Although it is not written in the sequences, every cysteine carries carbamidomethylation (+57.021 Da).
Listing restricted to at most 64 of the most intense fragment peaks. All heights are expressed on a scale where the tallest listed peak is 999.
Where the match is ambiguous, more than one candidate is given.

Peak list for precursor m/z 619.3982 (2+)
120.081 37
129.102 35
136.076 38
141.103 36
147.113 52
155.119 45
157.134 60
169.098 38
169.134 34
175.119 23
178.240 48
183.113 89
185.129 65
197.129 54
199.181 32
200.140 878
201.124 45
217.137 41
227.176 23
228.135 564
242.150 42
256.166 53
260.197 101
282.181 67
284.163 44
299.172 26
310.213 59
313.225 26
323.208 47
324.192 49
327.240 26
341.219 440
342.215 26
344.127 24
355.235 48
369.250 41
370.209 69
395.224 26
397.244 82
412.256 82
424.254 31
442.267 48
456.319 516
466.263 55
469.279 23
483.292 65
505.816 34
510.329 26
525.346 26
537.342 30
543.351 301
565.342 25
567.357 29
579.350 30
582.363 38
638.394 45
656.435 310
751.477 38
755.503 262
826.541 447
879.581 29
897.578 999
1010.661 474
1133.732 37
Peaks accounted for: 129.10 y1-18, 147.11 y1, 157.13 internal-IA-28, 169.13 internal-PV-28, 183.11 internal-LS-18, 185.13 internal-IA, 197.13 internal-PV, 199.18 internal-LI-28, 200.14 a2, 201.12 internal-LS, 227.18 internal-LI, 228.14 b2, 242.15 internal-AAV, 256.17 internal-IAA, 260.20 y2, 284.16 internal-SPV, 310.21 internal-PVL, 313.23 a3, 323.21 b3-18, 324.19 b3-17, 341.22 b3, 355.24 internal-IAAV, 369.25 y7-18^2, 397.24 internal-VLSP, 412.26 b4, 456.32 y4, 466.26 b5-17, 483.29 b5, 525.35 y5-18, 543.35 y5, 582.36 b6, 656.44 y6, 755.50 y7, 826.54 y8, 897.58 y9, 1010.66 y10
Assignment: NLIAAVLSPVLK 99%
Mods: none; Calculated mass: 1236.7806 Da; Matched intensity: 87%; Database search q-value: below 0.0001; Residues whose order the peaks leave open: N1-L2, P9-V10

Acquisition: Taxonomy: Moorella thermoacetica ATCC 39073. Conditions of this sample: strain: ATCC 39073. Digestion enzyme: trypsin. Acquisition details: instrument Orbitrap Fusion Lumos, fragmentation HCD.